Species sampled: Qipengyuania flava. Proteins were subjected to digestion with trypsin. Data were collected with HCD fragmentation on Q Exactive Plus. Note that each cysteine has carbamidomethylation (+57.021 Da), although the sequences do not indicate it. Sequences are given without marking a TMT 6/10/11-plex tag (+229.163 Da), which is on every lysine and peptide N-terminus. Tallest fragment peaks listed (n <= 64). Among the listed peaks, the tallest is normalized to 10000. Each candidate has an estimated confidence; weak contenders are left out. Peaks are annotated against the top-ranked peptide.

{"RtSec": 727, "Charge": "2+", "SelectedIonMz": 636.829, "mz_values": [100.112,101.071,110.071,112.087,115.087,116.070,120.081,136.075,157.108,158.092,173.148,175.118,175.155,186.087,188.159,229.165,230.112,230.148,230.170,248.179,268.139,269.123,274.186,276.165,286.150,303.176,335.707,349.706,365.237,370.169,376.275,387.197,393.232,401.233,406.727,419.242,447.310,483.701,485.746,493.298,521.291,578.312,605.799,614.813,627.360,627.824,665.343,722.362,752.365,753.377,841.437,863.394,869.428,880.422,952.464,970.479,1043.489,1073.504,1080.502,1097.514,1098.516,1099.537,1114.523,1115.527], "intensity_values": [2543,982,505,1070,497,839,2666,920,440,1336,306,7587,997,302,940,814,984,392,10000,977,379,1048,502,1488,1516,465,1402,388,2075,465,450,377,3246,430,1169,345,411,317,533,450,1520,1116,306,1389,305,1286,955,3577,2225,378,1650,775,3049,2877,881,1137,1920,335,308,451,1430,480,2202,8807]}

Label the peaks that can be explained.
101.07,imm. Q
112.09,imm. R-17
120.08,imm. F
136.08,imm. Y
157.11,y1-18
158.09,y1-17
175.12,y1
186.09,int. QG
230.11,int. TQ
230.17,tag ion
286.15,y2-17
303.18,y2
365.24,a1
387.20,y3-17
393.23,b1
493.30,a2
521.29,b2
578.31,b3
627.82,parent-18^2
665.34,b4
722.36,b5
752.37,y7
841.44,a6
863.39,y8-17
869.43,b6
880.42,y8
952.46,b7-18
970.48,b7

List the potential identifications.
YQGSGFTQR (confidence 99%)

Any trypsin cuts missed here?
None present.

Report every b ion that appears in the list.
b1, b2, b3, b4, b5, b6 and b7.

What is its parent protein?
Homoserine O-acetyltransferase (metXA, A0A5P6N9S2), residues 257 to 265 (not unique: other genes encoding it, 1).